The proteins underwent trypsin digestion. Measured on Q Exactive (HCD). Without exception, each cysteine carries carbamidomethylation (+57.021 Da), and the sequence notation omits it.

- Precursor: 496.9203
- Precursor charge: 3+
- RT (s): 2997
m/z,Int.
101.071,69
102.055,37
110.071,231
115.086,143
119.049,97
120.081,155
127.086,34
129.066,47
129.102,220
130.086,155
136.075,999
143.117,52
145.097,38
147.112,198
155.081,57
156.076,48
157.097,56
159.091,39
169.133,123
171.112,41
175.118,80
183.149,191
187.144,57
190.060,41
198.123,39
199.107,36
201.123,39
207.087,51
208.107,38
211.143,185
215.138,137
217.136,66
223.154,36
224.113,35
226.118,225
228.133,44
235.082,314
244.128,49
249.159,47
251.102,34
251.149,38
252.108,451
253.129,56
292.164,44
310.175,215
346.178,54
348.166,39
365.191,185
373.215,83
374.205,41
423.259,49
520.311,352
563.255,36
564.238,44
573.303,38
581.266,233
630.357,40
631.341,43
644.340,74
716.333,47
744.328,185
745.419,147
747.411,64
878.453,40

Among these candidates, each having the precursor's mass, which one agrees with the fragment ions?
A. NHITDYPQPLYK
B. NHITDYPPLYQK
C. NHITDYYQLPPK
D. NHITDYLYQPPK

A fits best. The b and y ions that match come to 10 for A, 7 for B, 8 for C and 8 for D.

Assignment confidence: 99%
Ions assigned:
| m/z | ion |
|---|---|
| 147.112 | y1 |
| 310.175 | y2 |
| 423.259 | y3 |
| 520.311 | y4 |
| 745.419 | y6 |
| 373.215 | y6++ |
| 252.108 | b2 |
| 365.191 | b3 |
| 581.266 | b5 |
| 744.328 | b6 |
| 129.102 | y1-H2O |
| 130.086 | y1-NH3 |
| 292.164 | y2-H2O |
| 631.341 | y5-NH3 |
| 235.082 | b2-NH3 |
| 348.166 | b3-NH3 |
| 563.255 | b5-H2O |
| 564.238 | b5-NH3 |
| 224.113 | a2 |
| 716.333 | a6 |
| 183.149 | internal PL-CO |
| 187.144 | internal IT-CO |
| 198.123 | internal PQ-CO |
| 211.143 | internal PL |
| 215.138 | internal IT |
| 223.154 | internal HI-CO |
| 226.118 | internal PQ |
| 251.149 | internal HI |
| 374.205 | internal PLY |
| 101.071 | immonium Q |
| 110.071 | immonium H |
| 136.075 | immonium Y |